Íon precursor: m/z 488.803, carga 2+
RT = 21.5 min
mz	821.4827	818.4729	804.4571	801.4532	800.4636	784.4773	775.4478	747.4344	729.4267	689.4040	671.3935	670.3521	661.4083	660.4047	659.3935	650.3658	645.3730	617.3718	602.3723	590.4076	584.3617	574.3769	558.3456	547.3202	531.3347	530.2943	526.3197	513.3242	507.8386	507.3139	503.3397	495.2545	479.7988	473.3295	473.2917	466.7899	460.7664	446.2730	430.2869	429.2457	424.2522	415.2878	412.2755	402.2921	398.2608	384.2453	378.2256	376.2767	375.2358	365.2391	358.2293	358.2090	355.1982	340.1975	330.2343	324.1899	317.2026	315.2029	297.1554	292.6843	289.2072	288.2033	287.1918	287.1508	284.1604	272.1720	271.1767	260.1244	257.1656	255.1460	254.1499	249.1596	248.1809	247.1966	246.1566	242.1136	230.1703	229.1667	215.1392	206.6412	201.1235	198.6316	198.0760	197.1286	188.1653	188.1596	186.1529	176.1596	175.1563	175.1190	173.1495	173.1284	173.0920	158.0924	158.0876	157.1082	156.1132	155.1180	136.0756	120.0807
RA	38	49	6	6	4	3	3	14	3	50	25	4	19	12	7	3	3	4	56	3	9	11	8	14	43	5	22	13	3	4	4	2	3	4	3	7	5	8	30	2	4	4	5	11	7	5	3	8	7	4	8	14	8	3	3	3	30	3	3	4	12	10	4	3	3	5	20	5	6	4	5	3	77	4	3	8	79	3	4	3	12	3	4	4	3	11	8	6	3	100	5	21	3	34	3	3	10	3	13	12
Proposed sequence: (+229.16)-SITASLR
How sure: 0.95
Other contenders: (+229.16)-SLTASLR (prob. 0.05)
I/L variants: identical fragment masses.
Formula: C39[13C]4H78N11[15N]O13; Share of listed intensity explained: 59%; Bond coverage: 6 of 6; Neutral mass: 975.591 Da
Fragment assignments for the leading candidate: 157.1082 [y1-H2O], 158.0924 [y1-NH3], 173.0920 [int TA], 173.1284 [int SL-CO], 175.1190 [y1], 197.1286 [int IT-H2O], 201.1235 [int SL], 215.1392 [int IT], 230.1703 [cleaved tag], 242.1136 [int TAS-H2O], 260.1244 [int TAS], 271.1767 [y2-NH3], 288.2033 [y2], 289.2072 [a1], 317.2026 [b1], 358.2090 [y3-NH3], 375.2358 [y3], 402.2921 [a2], 412.2755 [b2-H2O], 429.2457 [y4-NH3], 430.2869 [b2], 446.2730 [y4], 479.7988 [precursor-H2O++], 503.3397 [a3], 513.3242 [b3-H2O], 530.2943 [y5-NH3], 531.3347 [b3], 547.3202 [y5], 574.3769 [a4], 584.3617 [b4-H2O], 602.3723 [b4], 660.4047 [y6], 661.4083 [a5], 671.3935 [b5-H2O], 689.4040 [b5], 784.4773 [b6-H2O]

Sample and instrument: The sample analysed here came from Rattus norvegicus. Conditions of this sample: material: whole brain. Protein cleavage by trypsin. The instrument was Orbitrap Fusion, and the fragmentation method was HCD.